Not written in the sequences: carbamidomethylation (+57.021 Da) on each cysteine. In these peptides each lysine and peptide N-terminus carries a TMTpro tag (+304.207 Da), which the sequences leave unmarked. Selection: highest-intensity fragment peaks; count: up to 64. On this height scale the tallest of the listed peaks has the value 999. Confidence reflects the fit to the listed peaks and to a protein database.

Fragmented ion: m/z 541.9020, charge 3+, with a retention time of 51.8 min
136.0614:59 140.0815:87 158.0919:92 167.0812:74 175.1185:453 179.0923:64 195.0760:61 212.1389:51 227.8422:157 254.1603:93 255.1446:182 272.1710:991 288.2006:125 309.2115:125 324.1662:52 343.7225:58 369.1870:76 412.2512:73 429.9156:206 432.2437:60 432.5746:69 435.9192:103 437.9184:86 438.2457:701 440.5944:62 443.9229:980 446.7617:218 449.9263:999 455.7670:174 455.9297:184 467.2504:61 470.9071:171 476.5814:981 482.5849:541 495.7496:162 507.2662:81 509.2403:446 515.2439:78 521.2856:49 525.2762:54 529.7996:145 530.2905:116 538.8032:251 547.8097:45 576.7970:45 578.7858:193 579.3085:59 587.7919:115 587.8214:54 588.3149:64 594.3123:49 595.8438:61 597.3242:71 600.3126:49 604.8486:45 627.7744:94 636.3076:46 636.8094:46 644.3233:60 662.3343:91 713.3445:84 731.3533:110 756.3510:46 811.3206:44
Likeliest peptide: RRS(ph)HS(ph)PS(ph)PR (very strong)
Monoisotopic mass: 1622.6806 Da | Precursor mass error: +2.2 ppm | Intensity explained: 31% | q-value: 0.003 | Protein match: Zinc finger protein 638 (ZNF638, Q14966) | Protein positions: 486-494 | Taxon: Homo sapiens | Measured neutral mass: 1622.684 Da
Marked peaks: y1-NH3 at 158.0919; y1 at 175.1185; y2-H2O at 254.1603; y2-NH3 at 255.1446; y2 at 272.1710; b2++ at 309.2115; b3-H3PO4++ at 343.7225; b4-H3PO4++ at 412.2512; y4-H3PO4 at 438.2457; b5-H3PO4++ at 495.7496; parent-H3PO4+++ at 509.2403; b7-H3PO4++ at 627.7744

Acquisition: The biological source of the sample is Homo sapiens. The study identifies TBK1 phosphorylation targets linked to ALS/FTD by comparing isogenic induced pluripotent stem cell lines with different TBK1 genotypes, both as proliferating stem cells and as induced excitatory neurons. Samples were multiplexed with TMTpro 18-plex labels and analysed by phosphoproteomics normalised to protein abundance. The sample: method: TMTpro 18-plex, Orbitrap HCD MS2. Protease for the digest: trypsin. The fragments were produced by HCD.